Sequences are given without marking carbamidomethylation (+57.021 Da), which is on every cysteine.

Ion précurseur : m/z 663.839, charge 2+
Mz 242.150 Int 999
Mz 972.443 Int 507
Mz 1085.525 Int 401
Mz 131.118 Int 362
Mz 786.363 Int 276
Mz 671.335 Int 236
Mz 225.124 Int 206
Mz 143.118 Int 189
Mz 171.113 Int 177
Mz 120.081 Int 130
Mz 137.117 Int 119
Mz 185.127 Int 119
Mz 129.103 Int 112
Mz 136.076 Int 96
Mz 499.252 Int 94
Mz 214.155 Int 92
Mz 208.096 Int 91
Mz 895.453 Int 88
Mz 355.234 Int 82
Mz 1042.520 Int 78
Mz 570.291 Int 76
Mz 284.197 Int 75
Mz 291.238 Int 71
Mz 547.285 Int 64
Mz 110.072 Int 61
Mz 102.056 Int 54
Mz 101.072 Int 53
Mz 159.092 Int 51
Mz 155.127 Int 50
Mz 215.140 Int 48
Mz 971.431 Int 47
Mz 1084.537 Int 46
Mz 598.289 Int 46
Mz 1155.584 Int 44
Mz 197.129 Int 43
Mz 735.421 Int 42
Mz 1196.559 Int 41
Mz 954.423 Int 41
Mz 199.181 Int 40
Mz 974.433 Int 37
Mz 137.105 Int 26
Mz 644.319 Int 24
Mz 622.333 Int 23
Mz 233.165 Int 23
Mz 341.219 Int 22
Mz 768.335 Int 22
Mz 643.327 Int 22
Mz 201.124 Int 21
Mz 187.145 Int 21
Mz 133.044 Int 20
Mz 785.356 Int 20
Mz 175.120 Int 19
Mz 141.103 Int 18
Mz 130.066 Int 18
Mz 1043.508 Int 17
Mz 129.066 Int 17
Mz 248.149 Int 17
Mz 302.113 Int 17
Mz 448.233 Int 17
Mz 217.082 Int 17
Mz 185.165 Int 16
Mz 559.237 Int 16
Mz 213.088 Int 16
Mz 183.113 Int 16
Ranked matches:
* LQIWDTAGQER[Label:13C(6)15N(4)] [75%]
* LQLWDTAGQER[Label:13C(6)15N(4)] [25%]
Annotated peaks (first sequence): 101.07: imm. Q, 102.06: imm. E, 129.07: internal-AG, 159.09: imm. W, 185.13: y1+, 214.16: a2+, 217.08: internal-DT, 225.12: b2-NH3+, 242.15: b2+, 302.11: internal-WD, 355.23: b3+, 499.25: y4+, 570.29: y5+, 598.29: y10-H2O++, 671.34: y6+, 786.36: y7+, 954.42: y8-H2O+, 972.44: y8+, 1085.53: y9+, 1196.56: y10-NH3+

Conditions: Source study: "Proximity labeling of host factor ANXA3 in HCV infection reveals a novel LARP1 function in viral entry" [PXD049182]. The sample: organism: Homo sapiens; hepatitis C virus; strain: Huh7.5; material: cell lysate streptavidin pull-down; extract: biotinylated proteins, streptavidin enrichment, in-gel trypsin digest. Protein cleavage by trypsin. Fragmentation by HCD; spectra measured on Q Exactive.